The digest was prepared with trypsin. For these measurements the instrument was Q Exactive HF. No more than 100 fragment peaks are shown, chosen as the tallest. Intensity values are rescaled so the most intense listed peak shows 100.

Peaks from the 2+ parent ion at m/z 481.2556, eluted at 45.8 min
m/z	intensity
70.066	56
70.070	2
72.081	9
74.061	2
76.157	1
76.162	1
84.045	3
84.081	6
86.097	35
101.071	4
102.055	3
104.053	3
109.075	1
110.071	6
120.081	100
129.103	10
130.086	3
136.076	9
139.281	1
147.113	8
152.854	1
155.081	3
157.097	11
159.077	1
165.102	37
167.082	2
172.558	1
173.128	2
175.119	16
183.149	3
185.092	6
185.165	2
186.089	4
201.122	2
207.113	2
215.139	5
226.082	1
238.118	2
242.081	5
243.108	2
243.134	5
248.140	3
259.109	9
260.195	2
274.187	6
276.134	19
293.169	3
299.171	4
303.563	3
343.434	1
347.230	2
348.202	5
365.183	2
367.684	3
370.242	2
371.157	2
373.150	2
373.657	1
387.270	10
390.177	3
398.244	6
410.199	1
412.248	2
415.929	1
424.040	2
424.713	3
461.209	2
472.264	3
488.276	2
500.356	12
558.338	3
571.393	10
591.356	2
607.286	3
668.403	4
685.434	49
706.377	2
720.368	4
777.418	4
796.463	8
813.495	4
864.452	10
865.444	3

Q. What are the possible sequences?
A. PSADLMSLK [99%]

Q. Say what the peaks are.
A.
ion	m/z
immonium P	70.066
immonium K-NH3	84.081
immonium L/I	86.097
immonium M	104.053
y1-H2O	129.103
y1-NH3	130.086
y1	147.113
a2	157.097
b2-H2O	167.082
b2	185.092
b3-H2O	238.118
y2	260.195
y3	347.230
b4	371.157
y5	591.356
y6	706.377
y7	777.418
y8	864.452
Apparently also in the isolation window: FQNALLVR/2 at m/z 480.79, with y1 175.119, y2 274.187, b2 276.134, y3 387.270, b3 390.177, y4 500.356, y5 571.393, y6 685.434, y7 813.495